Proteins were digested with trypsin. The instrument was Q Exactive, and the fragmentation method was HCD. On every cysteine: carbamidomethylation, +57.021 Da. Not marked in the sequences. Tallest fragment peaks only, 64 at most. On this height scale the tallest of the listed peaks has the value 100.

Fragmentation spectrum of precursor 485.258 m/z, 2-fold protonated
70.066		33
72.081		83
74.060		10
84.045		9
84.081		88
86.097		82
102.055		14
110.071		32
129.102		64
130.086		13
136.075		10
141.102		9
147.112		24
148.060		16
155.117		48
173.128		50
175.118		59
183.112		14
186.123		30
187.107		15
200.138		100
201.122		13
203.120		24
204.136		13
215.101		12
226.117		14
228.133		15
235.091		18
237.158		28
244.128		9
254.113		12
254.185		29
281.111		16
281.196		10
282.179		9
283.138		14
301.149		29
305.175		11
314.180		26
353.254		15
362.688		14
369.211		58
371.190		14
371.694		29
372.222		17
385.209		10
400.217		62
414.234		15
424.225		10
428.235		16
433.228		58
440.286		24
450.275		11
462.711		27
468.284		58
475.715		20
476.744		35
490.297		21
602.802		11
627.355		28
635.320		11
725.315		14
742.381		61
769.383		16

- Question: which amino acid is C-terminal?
  R = arginine.

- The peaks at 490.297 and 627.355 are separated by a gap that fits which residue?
  The gap amounts to 137.058; the matching residue is histidine (H) at residue mass 137.059.

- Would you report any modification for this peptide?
  No modifications to list.

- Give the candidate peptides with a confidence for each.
  NIDHTTLR
ID confidence: 0.99

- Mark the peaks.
  200.138 a2
86.097 Imm-L/I
742.381 y6
175.118 y1
476.744 p-NH3 2+
110.071 Imm-H
371.694 y6 2+
627.355 y5
314.180 y5 2+
490.297 y4
372.222 y3-NH3
428.235 y7 2+
228.133 b2
362.688 y6-H2O 2+
305.175 y5-H2O 2+
74.060 Imm-T